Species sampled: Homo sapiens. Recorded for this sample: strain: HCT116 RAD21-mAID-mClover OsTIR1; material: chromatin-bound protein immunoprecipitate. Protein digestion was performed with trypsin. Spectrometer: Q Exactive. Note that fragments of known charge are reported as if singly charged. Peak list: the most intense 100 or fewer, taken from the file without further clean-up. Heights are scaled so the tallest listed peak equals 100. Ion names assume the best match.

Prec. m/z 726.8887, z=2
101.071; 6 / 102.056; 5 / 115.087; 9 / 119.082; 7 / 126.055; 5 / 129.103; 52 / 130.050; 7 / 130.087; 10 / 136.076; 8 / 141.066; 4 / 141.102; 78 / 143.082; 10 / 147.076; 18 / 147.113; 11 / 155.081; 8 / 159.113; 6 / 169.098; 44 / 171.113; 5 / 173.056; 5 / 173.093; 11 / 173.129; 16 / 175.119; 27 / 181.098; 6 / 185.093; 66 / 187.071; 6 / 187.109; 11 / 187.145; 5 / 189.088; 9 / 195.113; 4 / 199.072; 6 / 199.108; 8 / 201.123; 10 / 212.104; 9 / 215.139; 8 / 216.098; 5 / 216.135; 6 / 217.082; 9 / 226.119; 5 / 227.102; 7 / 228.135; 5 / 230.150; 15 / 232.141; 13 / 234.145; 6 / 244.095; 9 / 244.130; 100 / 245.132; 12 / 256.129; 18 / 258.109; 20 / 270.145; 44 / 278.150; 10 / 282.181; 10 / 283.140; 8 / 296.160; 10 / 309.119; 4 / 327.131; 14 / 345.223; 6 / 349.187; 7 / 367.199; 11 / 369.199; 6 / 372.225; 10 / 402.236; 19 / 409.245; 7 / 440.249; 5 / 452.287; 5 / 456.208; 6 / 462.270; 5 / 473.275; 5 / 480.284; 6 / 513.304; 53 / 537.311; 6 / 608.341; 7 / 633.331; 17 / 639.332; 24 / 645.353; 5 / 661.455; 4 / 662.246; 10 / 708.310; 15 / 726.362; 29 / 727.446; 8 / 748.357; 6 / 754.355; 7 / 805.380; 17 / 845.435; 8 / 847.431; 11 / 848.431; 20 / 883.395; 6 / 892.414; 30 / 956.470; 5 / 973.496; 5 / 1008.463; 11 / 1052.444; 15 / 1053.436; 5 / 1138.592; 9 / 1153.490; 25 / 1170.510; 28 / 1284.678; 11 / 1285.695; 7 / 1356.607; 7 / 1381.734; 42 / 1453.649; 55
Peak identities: y1 +Q = 147.076, y2 +P = 244.130, y3 +K = 372.225, y4 +T = 473.275, y6 +TA = 645.353, y8 +AE = 845.435, y9 +Q = 973.496, y12 +PTL = 1284.678, y13 +P = 1381.734, b2 +AP = 169.098, b4 +PT = 367.199, b5 +L = 480.284, b6 +Q = 608.341, y1-NH3 = 130.050, y2-H2O = 226.119, y2-NH3 = 227.102, y9-NH3 = 956.470, b4-H2O = 349.187, b5-H2O = 462.270, a2 = 141.102, a5 = 452.287, int PPT-H2O = 278.150, int PPT = 296.160, int TATK = 402.236, int PPTL = 409.245, int PTLQ = 440.249, immonium Q = 101.071, immonium E = 102.056, y2 13C = 245.132
Proposed sequence: APPTLQAETATKPQ
Probability correct: 99%
Modified residues: none | Error: +0.6 ppm | Cleavages seen: 10 of 13 | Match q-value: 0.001